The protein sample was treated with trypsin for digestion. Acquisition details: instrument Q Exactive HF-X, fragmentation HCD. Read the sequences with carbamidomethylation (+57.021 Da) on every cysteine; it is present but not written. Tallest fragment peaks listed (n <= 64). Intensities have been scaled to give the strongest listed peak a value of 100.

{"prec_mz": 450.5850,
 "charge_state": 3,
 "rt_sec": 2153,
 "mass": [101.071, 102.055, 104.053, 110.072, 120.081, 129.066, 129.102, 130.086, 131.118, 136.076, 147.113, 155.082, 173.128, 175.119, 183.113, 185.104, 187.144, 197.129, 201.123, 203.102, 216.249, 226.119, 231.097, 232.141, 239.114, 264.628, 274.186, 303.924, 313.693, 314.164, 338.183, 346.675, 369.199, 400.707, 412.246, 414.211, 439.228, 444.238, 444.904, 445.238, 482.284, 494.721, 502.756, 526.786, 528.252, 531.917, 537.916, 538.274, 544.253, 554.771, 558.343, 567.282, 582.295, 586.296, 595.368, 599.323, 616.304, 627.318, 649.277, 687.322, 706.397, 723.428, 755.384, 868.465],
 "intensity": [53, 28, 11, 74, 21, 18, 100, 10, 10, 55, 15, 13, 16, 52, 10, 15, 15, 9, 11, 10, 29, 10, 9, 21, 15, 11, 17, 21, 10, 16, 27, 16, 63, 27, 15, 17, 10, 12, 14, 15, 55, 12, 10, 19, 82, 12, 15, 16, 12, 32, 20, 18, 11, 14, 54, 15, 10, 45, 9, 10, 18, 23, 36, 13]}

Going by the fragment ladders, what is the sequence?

The uncharged mass of the precursor at m/z 450.5850 (3+) is 1348.733 Da.

For the y series, read from the C-terminus and start from water plus a proton (19.018):
y1 175.119: +156.101 = R
y2 232.141: +57.022 = G
y3 369.199: +137.058 = H
y4 482.284: +113.085 = L/I
y5 595.368: +113.084 = L/I
y6 723.428: +128.060 = Q
MH+ - last y ion: 626.31 = a gap that this step does not resolve

b series (read from the N-terminus; start 1.007, a proton):
b? 414.211: +413.204 = a gap that this step does not resolve
b? 528.252: +114.041 = N
b? 627.318: +99.066 = V
b? 755.384: +128.066 = Q
b? 868.465: +113.081 = L/I

Result: <gap 413.204>NVQLLHGR, incomplete where a mass is shown. I and L are not distinguished.

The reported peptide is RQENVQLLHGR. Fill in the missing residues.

- RQE: calculated 413.202, observed 413.204
The peptide's calculated mass is 1348.732 Da.

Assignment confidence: near certain, 99%
Ion assignments: Q immonium at 101.071, E immonium at 102.055, H immonium at 110.072, y1 at 175.119, y3^2 at 185.104, y2 at 232.141, b4^2 at 264.628, b5^2 at 314.164, y3 at 369.199, b3 at 414.211, y4 at 482.284, b4 at 528.252, y5 at 595.368, a5 at 599.323, b5 at 627.318, y6-17 at 706.397, y6 at 723.428, b6 at 755.384, b7 at 868.465